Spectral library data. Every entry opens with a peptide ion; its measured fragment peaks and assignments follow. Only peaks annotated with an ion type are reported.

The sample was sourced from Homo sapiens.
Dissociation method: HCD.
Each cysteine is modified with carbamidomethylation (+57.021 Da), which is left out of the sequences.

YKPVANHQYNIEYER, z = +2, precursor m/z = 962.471
136.076 : 1.7 = imm Y
169.133 : 5.0 = internal PV-CO
175.119 : 8.5 = y_1
197.128 : 5.4 = internal PV
268.164 : 5.2 = internal PVA
292.164 : 5.8 = b_2
382.206 : 3.7 = internal PVAN
467.222 : 9.5 = y_3
471.256 : 1.9 = b_4-NH3
596.265 : 5.7 = y_4
647.322 : 4.7 = internal PVANHQ
683.305 : 1.9 = y_10^2
709.347 : 3.9 = y_5
718.828 : 7.6 = y_11^2
808.376 : 15.7 = y_13-NH3^2
810.411 : 3.9 = b_7
816.889 : 100.0 = y_13^2
823.389 : 7.6 = y_6
880.938 : 6.5 = y_14^2
938.469 : 3.5 = b_8
953.963 : 10.9 = precursor-NH3^2
954.457 : 14.5 = precursor-NH3^2 iso1
986.450 : 14.9 = y_7
1097.494 : 1.8 = y_8-NH3
1114.513 : 14.3 = y_8
1251.570 : 16.0 = y_9
1365.607 : 11.8 = y_10
1436.660 : 12.5 = y_11
1632.789 : 16.3 = y_13
Posterior probability: 99%

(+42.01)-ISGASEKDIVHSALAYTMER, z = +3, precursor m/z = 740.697
102.056 : 20.2 = imm E
110.072 : 25.3 = imm H
136.076 : 100.0 = imm Y
157.134 : 17.4 = internal AL-CO
175.120 : 73.4 = y_1
185.130 : 19.8 = internal AL
185.165 : 19.1 = internal IV-CO
201.124 : 42.6 = internal DI-CO
213.160 : 10.1 = internal IV
215.140 : 13.4 = a_2
216.098 : 10.3 = internal SGA
229.118 : 11.7 = internal DI
243.134 : 19.8 = b_2
304.163 : 11.1 = y_2
435.201 : 29.7 = y_3
536.251 : 74.8 = y_4
699.314 : 89.1 = y_5
715.362 : 13.5 = b_7
770.352 : 76.5 = y_6
812.381 : 14.2 = b_8-H2O
830.390 : 44.5 = b_8
883.438 : 23.2 = y_7
925.468 : 14.1 = y_16^2
943.472 : 29.5 = b_9
Posterior probability: 90%

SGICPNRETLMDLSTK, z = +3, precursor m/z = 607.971
102.056 : 5.2 = imm E
104.054 : 4.2 = imm M
117.067 : 6.3 = a_2
129.103 : 24.8 = y_1-H2O
130.087 : 15.1 = y_1-NH3
133.044 : 40.3 = imm C(cam)
143.119 : 12.8 = internal GI-CO
145.062 : 11.7 = b_2
147.114 : 23.1 = y_1
161.093 : 5.1 = internal ST-CO
171.078 : 5.7 = internal ST-H2O
171.114 : 4.4 = internal GI
189.088 : 4.6 = internal ST
201.125 : 6.3 = internal LS
230.152 : 11.4 = a_3
240.136 : 6.2 = b_3-H2O
248.162 : 22.8 = y_2
258.146 : 21.0 = b_3
274.124 : 7.8 = internal IC
335.195 : 22.5 = y_3
390.183 : 4.4 = a_4
418.176 : 4.8 = b_4
448.279 : 29.8 = y_4
522.258 : 9.3 = y_13^3
563.309 : 11.3 = y_5
693.860 : 8.0 = y_12-H2O^2
694.352 : 26.0 = y_6
702.866 : 100.0 = y_12^2
773.878 : 6.8 = y_13-H2O^2
774.373 : 12.1 = y_13-NH3^2
782.882 : 75.2 = y_13^2
807.429 : 6.3 = y_7
839.426 : 6.4 = y_14^2
839.927 : 8.2 = y_14^2 iso1
908.483 : 4.8 = y_8
Posterior probability: 99%

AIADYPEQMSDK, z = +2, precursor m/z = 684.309
101.071 : 3.2 = imm Q
101.107 : 2.6 = imm K
129.102 : 41.2 = y_1-H2O
130.086 : 5.5 = y_1-NH3
136.075 : 38.5 = imm Y
147.112 : 8.4 = y_1
157.133 : 100.0 = a_2
185.128 : 58.2 = b_2
187.071 : 5.1 = internal AD
227.102 : 2.9 = internal PE
251.102 : 5.2 = internal DY-CO
256.165 : 8.4 = b_3
279.096 : 3.6 = internal DY
300.155 : 4.0 = internal IAD
349.170 : 6.2 = y_3
350.133 : 9.7 = internal ADY
355.160 : 10.3 = internal PEQ
371.191 : 8.8 = b_4
417.685 : 6.3 = y_7^2
480.211 : 7.7 = y_4
486.201 : 3.3 = internal PEQM
499.220 : 7.0 = y_8^2
506.260 : 3.3 = a_5
534.256 : 1.6 = b_5
590.256 : 2.5 = y_5-H2O
608.268 : 6.6 = y_5
688.255 : 4.8 = internal PEQMSD
737.313 : 4.6 = y_6
834.363 : 57.4 = y_7
997.426 : 18.7 = y_8
1112.456 : 10.6 = y_9
1183.489 : 23.2 = y_10
Posterior probability: 99%

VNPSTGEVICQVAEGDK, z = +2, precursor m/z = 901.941
129.103 : 14.1 = y_1-H2O
130.087 : 9.6 = y_1-NH3
133.044 : 5.8 = imm C(cam)
147.114 : 21.1 = y_1
157.098 : 12.0 = internal PS-CO
167.082 : 12.6 = internal PS-H2O
185.093 : 17.6 = internal PS
197.093 : 10.6 = b_2-NH3
212.104 : 7.1 = internal NP
214.120 : 39.6 = b_2
268.131 : 24.1 = internal PST-H2O
286.142 : 10.8 = internal PST
288.120 : 5.8 = internal TGE
319.163 : 25.0 = y_3
430.197 : 6.8 = y_4-H2O
448.207 : 16.2 = y_4
472.206 : 20.0 = internal PSTGE
519.245 : 33.7 = y_5
571.278 : 17.4 = internal PSTGEV
618.313 : 9.9 = y_6
694.334 : 8.2 = y_13-H2O^2
746.375 : 10.6 = y_7
786.384 : 11.7 = y_15-H2O^2
795.382 : 100.0 = y_15^2
906.403 : 40.8 = y_8
1019.488 : 45.1 = y_9
1118.554 : 22.1 = y_10
1247.606 : 6.9 = y_11
1304.625 : 20.9 = y_12
1405.671 : 14.4 = y_13
1589.765 : 6.2 = y_15
Posterior probability: 99%